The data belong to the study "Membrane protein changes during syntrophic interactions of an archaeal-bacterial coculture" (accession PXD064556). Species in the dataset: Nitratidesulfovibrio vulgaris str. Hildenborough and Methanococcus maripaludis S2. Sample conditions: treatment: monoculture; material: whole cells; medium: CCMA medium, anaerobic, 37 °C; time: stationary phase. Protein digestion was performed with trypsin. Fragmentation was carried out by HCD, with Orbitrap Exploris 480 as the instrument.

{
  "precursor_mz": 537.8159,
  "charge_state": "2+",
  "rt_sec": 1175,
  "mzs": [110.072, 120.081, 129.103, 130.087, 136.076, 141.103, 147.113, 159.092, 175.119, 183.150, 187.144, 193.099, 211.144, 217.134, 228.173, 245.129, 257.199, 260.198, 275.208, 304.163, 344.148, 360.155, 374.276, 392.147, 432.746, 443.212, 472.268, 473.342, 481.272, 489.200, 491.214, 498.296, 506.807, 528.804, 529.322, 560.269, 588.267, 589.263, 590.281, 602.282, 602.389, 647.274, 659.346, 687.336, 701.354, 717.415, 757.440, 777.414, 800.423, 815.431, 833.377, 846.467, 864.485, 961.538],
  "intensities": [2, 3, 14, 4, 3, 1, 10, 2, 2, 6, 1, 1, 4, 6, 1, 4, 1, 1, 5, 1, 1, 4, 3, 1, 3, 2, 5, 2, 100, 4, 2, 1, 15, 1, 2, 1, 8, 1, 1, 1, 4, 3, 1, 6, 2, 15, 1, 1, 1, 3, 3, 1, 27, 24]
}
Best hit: IPFDEVVKK
Assignment confidence: very strong
PTMs: none; Elemental formula: C51H83N11O14; Precursor error: +4.8 ppm; Share of listed intensity explained: 85%; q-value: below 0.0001; Source protein: YkgJ family cysteine cluster protein (MMP1117, Q6LY74); Protein positions: 42-50; Species: Methanococcus maripaludis; Stretches of unproven order: none
Peaks accounted for:
imm(F) 120.081
y(1)-H2O 129.103
y(1)-NH3 130.087
y(1) 147.113
a(2) 183.150
b(2) 211.144
int(PF-CO) 217.134
int(VK) 228.173
int(PF) 245.129
y(2)-H2O 257.199
y(2) 275.208
int(DEV) 344.148
int(PFD) 360.155
y(3) 374.276
int(FDE) 392.147
y(7)++ 432.746
int(DEVV) 443.212
y(8)-H2O++ 472.268
y(4) 473.342
y(8)++ 481.272
int(PFDE) 489.200
int(FDEV) 491.214
p-H2O++ 528.804
int(PFDEV) 588.267
b(5) 602.282
y(5) 602.389
int(PFDEVV) 687.336
b(6) 701.354
y(6) 717.415
b(7) 800.423
y(7)-H2O 846.467
y(7) 864.485
y(8) 961.538